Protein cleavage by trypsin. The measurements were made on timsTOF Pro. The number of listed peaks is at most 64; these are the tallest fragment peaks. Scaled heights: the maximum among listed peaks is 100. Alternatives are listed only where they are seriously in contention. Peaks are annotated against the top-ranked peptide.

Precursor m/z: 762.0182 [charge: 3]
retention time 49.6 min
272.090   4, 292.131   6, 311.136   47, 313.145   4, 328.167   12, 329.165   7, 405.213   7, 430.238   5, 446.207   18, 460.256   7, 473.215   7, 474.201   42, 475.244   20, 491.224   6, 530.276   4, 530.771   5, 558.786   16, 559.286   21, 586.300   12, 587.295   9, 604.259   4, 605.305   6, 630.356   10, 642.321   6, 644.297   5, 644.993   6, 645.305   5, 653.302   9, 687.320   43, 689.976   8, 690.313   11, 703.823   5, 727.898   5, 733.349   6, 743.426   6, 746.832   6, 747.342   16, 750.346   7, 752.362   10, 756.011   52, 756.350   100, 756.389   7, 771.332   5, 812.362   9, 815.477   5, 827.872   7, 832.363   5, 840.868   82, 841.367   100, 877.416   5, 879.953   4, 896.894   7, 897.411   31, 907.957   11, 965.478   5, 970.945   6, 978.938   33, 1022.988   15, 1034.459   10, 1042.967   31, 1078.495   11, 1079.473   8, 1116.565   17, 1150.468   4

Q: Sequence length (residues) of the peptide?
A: The peptide is 19 residues long.

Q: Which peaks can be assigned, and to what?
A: 292.131: internal QY, 311.136: b3-NH3, 328.167: b3, 405.213: internal QYL, 473.215: b4-H2O, 474.201: b4-NH3, 475.244: y3, 491.224: b4, 530.276: y8²⁺, 558.786: y9²⁺, 559.286: y9²⁺ 13C, 586.300: b5-H2O, 644.297: b6-NH3, 687.320: y5, 746.832: y12²⁺, 756.011: prec-H2O³⁺, 756.350: prec-NH3³⁺, 812.362: y13²⁺, 832.363: y14-NH3²⁺, 840.868: y14²⁺, 841.367: y14²⁺ 13C, 896.894: b16-NH3²⁺, 897.411: y15²⁺, 978.938: y16²⁺, 1034.459: y17-NH3²⁺, 1042.967: y17²⁺, 1078.495: y18²⁺, 1116.565: y9, 1150.468: b10-H2O

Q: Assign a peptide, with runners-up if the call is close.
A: QAQYLGMSC[Propionamide]DGPFKPDHYR
Reliability: high, 99%

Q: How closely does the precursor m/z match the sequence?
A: Against the calculated m/z of 762.0140, the error is +5.5 ppm.

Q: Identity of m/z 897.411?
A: The ion y15²⁺ accounts for m/z 897.411: the last 15 residues (LGMSCDGPFKPDHYR), charge 2+.